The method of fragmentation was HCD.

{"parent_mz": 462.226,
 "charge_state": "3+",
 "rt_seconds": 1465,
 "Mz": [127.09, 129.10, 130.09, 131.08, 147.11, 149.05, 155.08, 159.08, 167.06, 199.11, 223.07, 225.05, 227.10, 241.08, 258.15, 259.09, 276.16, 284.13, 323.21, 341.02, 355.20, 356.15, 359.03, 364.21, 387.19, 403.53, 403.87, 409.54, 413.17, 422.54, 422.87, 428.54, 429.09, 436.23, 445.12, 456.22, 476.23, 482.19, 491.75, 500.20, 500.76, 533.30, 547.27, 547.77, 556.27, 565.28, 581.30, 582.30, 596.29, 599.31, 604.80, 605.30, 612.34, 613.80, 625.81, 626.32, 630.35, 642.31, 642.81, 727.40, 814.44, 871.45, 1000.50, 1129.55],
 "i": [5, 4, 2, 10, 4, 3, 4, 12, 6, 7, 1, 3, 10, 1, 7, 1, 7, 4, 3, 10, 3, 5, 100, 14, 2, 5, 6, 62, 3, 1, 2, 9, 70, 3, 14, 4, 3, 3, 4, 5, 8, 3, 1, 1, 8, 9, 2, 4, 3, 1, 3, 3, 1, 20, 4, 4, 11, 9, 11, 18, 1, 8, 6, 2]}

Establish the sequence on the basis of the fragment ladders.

The neutral mass is 1383.656 Da for the 3+ precursor at m/z 462.226.

y-ion series, C-terminus onward, starting at 19.018 (water plus a proton):
y1 147.11: +128.09 = K
y2 276.16: +129.05 = E
y4 533.30: +257.14 = possibly E + K, or R + T (order not shown)
y5 630.35: +97.05 = P
y6 727.40: +97.05 = P
y7 814.44: +87.04 = S
y8 871.45: +57.01 = G
y9 1000.50: +129.05 = E
y10 1129.55: +129.05 = E
Difference between MH+ and the last y ion: 255.11 = a stretch that the mass alone does not identify

Combined: {255.11}EEGSPP{257.14}EK. These steps give only the mass of each gap.

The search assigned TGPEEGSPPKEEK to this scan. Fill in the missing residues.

255.11 = TGP (calculated 255.122)
257.14 = KE (calculated 257.138)
Its calculated mass is 1383.652 Da, and the precursor gives 1383.656.

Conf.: 99%
Identified fragments: {"y1": 147.11, "y2": 276.16, "y4": 533.30, "y5": 630.35, "y6": 727.40, "y6²⁺": 364.21, "y7": 814.44, "y8": 871.45, "y8²⁺": 436.23, "y9": 1000.50, "y9²⁺": 500.76, "y10": 1129.55, "y10²⁺": 565.28, "y11²⁺": 613.80, "y11³⁺": 409.54, "y12²⁺": 642.31, "y12³⁺": 428.54, "b2": 159.08, "y1-H2O": 129.10, "y1-NH3": 130.09, "y2-H2O": 258.15, "y3-H2O": 387.19, "y5-H2O": 612.34, "y6-H2O²⁺": 355.20, "y9-H2O²⁺": 491.75, "y10-H2O²⁺": 556.27, "y11-H2O²⁺": 604.80, "a2": 131.08, "precursor-H2O³⁺": 456.22, "int. GPE": 284.13, "int. PPK": 323.21, "int. PEE": 356.15, "int. GPEE": 413.17, "int. PEEGS": 500.20, "int. PPKEE": 581.30, "y11-H2O²⁺ M+1": 605.30, "y12²⁺ M+1": 642.81}